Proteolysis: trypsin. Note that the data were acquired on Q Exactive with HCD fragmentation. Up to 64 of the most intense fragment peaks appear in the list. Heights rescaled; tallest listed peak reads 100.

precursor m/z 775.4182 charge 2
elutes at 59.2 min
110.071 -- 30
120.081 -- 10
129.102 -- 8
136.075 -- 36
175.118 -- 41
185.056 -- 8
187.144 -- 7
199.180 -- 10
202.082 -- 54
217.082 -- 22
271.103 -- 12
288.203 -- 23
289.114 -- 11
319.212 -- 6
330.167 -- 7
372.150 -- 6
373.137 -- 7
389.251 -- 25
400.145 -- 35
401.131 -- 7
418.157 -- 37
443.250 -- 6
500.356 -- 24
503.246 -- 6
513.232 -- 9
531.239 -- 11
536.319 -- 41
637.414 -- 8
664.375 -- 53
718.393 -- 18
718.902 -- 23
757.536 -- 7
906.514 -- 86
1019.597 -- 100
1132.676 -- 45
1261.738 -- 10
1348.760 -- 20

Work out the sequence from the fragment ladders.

The precursor, m/z 775.4182 with charge state 2+, has neutral mass 1548.822 Da.

y ladder, read from the C-terminal end, beginning with water plus a proton (19.018):
y1 175.118: +156.100 = R
y2 288.203: +113.085 = L/I
y3 389.251: +101.048 = T
y4 536.319: +147.068 = F
y5 664.375: +128.056 = Q
y 906.514: +242.139 = a gap consistent with E + L/I, or K + N
y 1019.597: +113.083 = L/I
y 1132.676: +113.079 = L/I
y 1261.738: +129.062 = E
y 1348.760: +87.022 = S
Spacing between the final y ion and MH+: 201.07 = a gap consistent with N + S

Take a proton (1.007) as the start and read the b series from the N-terminus:
b2 202.082: +201.075 = a gap consistent with N + S
b3 289.114: +87.032 = S
b4 418.157: +129.043 = E
b5 531.239: +113.082 = L/I

Reading, N- to C-terminus: [201.075]SELL[242.139]QFTLR (unresolved stretches are given as masses). Read L as L or I.

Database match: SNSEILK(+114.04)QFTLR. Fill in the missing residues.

Gap 201.075 -> SN (201.075)
Gap 242.139 -> K(+114.04) (242.138)
The peptide's calculated mass is 1548.826 Da.

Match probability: 99%
Interpreted peaks:
* 120.081 = imm. F
* 175.118 = y1
* 185.056 = b2-17
* 202.082 = b2
* 217.082 = SE internal
* 271.103 = b3-18
* 288.203 = y2
* 289.114 = b3
* 330.167 = SEI internal
* 389.251 = y3
* 400.145 = b4-18
* 401.131 = b4-17
* 418.157 = b4
* 443.250 = SEIL internal
* 503.246 = a5
* 513.232 = b5-18
* 531.239 = b5
* 536.319 = y4
* 664.375 = y5
* 906.514 = y6
* 1019.597 = y7
* 1132.676 = y8
* 1261.738 = y9
* 1348.760 = y10